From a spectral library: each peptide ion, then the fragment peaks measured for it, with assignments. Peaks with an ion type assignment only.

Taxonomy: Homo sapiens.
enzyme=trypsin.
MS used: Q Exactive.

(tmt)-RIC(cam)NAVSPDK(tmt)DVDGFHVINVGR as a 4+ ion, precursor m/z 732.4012
110.072 : 95 immonium H
120.082 : 18 immonium F
175.120 : 26 y1
230.171 : 42 tag ion
397.736 : 52 y7++
422.738 : 39 b5++
445.253 : 30 y4
472.272 : 48 b6++
499.782 : 43 y9++
515.788 : 38 b7++
558.338 : 100 y5
572.317 : 54 b11+++
621.828 : 46 b9++
643.682 : 93 b13+++
657.407 : 80 y6
727.896 : 79 parent-H2O++++
728.146 : 80 parent-NH3++++
757.399 : 61 b16+++
794.467 : 34 y7
842.973 : 58 y13++
857.972 : 41 b11++
949.012 : 54 y15++
965.019 : 86 b13++
992.528 : 74 y16++
998.554 : 64 y9
1067.065 : 75 b15++
Confidence in the match: 99%

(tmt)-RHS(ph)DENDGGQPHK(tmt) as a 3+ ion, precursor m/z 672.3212
101.072 : 3 immonium Q
110.072 : 6 immonium H
112.088 : 3 immonium R-NH3
207.124 : 3 internal-PH-CO
230.171 : 21 tag ion
235.120 : 9 internal-PH
257.172 : 27 y2++
296.682 : 6 b3-H3PO4++
305.698 : 62 y3++
354.193 : 16 b4-H3PO4++
361.213 : 7 y4-NH3++
376.276 : 38 y1
386.272 : 8 b1
403.182 : 4 b4++
426.749 : 18 y6++
475.737 : 7 b6-H3PO4++
513.336 : 22 y2
533.250 : 37 b7-H3PO4++
582.235 : 10 b7++
590.275 : 16 b9-H3PO4++
610.388 : 79 y3
639.664 : 100 parent-H3PO4+++
654.301 : 48 b10-H3PO4++
703.295 : 10 b10++
707.375 : 10 b4-H3PO4
766.359 : 7 y12-H3PO4++
771.350 : 6 b12-H3PO4++
852.490 : 15 y6
1065.492 : 12 b7-H3PO4
1307.595 : 16 b10-H3PO4
Confidence in the match: 99%

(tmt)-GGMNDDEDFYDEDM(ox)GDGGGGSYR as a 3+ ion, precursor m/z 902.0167
102.055 : 14 immonium E
120.081 : 71 immonium F
136.074 : 56 immonium Y
158.093 : 4 y1-NH3
175.119 : 15 y1
227.068 : 4 internal-DE-H2O
230.170 : 38 tag ion
245.077 : 11 internal-DE
279.098 : 5 internal-YD
287.193 : 4 b1
338.181 : 4 y2
344.214 : 9 b2
360.104 : 6 internal-DDE
426.164 : 4 internal-DFY
447.257 : 3 a3
475.254 : 20 b3
539.255 : 7 y5
589.293 : 19 b4
596.276 : 8 y6
653.300 : 83 y7
704.323 : 26 b5
768.320 : 8 y8
819.347 : 39 b6
825.351 : 15 y9
948.389 : 18 b7
1023.407 : 25 y11-CH4SO
1063.418 : 100 b8
1152.453 : 22 y12-CH4SO
1210.481 : 31 b9
1267.485 : 31 y13-CH4SO
1373.543 : 7 b10
1488.588 : 13 b11
Confidence in the match: 99%

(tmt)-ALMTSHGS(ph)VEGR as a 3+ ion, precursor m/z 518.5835
102.056 : 2 immonium E
104.053 : 5 immonium M
110.072 : 100 immonium H
158.093 : 4 y1-NH3
175.119 : 11 y1
195.088 : 7 internal-HG
215.114 : 3 y2-NH3
230.170 : 21 tag ion
232.140 : 25 y2
273.212 : 3 a1
301.208 : 11 b1
362.180 : 26 y7-H3PO4++
411.167 : 8 y7++
414.291 : 28 b2
426.732 : 7 b6-H2O++
435.740 : 8 b6++
460.251 : 8 y4
464.250 : 6 b7++
485.929 : 23 parent-H3PO4+++
498.760 : 22 b8-H3PO4++
529.273 : 15 y5-H3PO4
545.332 : 25 b3
548.294 : 9 b9-H3PO4++
586.294 : 74 y6-H3PO4
612.818 : 6 b10-H3PO4++
628.369 : 11 b4-H2O
646.379 : 26 b4
715.400 : 20 b5-H2O
723.353 : 11 y7-H3PO4
733.412 : 37 b5
Confidence in the match: 99%